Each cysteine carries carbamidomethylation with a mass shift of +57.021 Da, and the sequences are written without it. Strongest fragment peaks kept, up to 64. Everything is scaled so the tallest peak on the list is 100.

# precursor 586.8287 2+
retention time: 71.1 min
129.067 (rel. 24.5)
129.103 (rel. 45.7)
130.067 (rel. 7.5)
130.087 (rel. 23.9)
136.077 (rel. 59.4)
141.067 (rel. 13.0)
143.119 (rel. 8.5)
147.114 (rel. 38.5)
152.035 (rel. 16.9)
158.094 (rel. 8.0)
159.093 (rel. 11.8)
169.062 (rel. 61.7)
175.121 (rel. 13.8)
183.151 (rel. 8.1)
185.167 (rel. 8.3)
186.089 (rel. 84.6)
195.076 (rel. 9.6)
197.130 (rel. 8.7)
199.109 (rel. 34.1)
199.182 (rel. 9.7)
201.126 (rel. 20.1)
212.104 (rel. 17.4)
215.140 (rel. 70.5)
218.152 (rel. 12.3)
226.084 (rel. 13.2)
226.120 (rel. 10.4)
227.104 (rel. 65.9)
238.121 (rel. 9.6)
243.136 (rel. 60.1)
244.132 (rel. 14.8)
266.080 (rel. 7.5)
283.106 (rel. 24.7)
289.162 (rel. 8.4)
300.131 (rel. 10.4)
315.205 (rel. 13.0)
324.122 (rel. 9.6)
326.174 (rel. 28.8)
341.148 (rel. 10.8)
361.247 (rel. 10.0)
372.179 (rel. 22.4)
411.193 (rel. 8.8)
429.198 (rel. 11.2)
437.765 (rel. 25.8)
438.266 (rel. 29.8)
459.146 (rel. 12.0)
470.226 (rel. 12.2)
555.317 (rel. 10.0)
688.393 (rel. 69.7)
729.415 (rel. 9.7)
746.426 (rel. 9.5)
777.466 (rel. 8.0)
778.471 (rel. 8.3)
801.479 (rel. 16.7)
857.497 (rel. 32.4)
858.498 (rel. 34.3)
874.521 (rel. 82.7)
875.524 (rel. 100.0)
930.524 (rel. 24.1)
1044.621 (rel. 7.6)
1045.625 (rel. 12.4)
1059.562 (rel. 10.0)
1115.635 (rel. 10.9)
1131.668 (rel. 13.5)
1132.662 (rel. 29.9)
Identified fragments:
- y1 +K, 147.114
- y3 +TL, 361.247
- y6 +PTE, 688.393
- y7 +L, 801.479
- y8 +E, 930.524
- y9 +E, 1059.562
- b2 +LE, 243.136
- b3 +E, 372.179
- y1-H2O, 129.103
- y1-NH3, 130.087
- a2, 215.140
- internal PTET, 429.198
First choice: LEELPTETLK
Match probability: 0.99
Calculated mass: 1171.6336 Da
Precursor error: +7.9 ppm
Matched intensity: 26%
Bonds covered: 6 of 9
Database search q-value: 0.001
Source protein: Immunoglobulin-binding protein 1 (101741766, A0A8R1WH03)
Precursor neutral mass: 1171.643 Da
Order taken from the database: P5-E7, T8-L9

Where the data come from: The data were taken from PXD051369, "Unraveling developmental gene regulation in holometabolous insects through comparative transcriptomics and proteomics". The specimen is from Bombyx mori. Sample conditions: material: whole animal; time: egg, freshly laid (white); stage: egg. The protein sample was treated with trypsin for digestion. Instrument: Orbitrap Exploris 480 (fragmentation by HCD).